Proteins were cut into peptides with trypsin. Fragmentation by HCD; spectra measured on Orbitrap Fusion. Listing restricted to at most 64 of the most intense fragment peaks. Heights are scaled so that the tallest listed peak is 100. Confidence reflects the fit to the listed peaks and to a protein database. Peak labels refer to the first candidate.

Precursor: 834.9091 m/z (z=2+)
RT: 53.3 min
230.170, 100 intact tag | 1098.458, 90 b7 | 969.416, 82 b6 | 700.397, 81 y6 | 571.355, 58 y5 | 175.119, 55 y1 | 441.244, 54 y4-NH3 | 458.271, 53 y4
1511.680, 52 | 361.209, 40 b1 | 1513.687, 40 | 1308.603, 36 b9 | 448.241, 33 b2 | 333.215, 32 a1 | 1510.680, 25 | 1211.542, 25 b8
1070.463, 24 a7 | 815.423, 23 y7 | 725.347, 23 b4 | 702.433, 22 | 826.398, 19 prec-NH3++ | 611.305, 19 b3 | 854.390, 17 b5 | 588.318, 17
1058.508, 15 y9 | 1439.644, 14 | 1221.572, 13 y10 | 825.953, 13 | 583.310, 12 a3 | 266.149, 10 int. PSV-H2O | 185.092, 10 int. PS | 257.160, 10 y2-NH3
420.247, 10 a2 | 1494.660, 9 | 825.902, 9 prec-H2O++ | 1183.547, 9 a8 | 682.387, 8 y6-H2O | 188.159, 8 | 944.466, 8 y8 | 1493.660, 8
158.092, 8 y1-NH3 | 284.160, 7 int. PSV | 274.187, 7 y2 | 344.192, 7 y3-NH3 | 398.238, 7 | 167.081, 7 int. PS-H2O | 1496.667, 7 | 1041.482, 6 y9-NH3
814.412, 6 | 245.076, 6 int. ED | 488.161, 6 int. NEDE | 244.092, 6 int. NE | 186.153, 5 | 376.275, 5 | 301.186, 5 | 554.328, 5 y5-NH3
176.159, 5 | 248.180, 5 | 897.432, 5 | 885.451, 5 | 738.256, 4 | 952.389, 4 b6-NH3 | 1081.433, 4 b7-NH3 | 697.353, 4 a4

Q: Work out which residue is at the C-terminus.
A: Arginine (R).

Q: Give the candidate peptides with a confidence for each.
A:
  [+229.1629]-MSYNEDEIPSVR: 99%
Probably co-isolated: [+229.1629]-ASAEPEAASAQDTLQVPTQK[+229.1629]/3 at m/z 834.11, with y1 = 376.275, b4 = 588.318, y4 = 702.433, b6 = 814.412, b7 = 885.451